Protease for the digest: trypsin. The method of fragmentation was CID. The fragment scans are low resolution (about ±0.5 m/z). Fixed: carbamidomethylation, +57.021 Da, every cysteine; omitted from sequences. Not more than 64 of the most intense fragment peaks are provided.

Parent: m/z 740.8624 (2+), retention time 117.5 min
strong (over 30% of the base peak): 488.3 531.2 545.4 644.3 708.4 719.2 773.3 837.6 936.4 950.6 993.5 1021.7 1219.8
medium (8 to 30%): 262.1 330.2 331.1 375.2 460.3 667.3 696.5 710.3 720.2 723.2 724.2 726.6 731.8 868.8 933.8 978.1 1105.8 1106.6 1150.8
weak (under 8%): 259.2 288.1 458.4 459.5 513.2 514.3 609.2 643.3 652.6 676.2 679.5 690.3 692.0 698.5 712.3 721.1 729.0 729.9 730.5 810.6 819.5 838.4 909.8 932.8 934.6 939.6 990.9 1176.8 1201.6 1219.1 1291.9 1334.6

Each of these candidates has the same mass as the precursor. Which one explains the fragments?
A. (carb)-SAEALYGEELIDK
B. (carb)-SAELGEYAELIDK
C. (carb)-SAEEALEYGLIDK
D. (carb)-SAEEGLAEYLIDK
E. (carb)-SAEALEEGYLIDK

Option C.

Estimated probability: 90%
Labelled peaks: y2 (262.1), y3 (375.2), y4 (488.3), y5 (545.4), y6 (708.4), y7 (837.6), y8 (950.6), y9 (1021.7), y10 (1150.8), y12^2+ (676.2), b3 (331.1), b4 (460.3), b5 (531.2), b6 (644.3), b7 (773.3), b8 (936.4), b9 (993.5), b10 (1106.6), b11 (1219.8), b12 (1334.6), y6-18 (690.3), y7-18 (819.5), b5-18 (513.2), b11-18 (1201.6), precursor-18^2+ (731.8), y7 iso1 (838.4)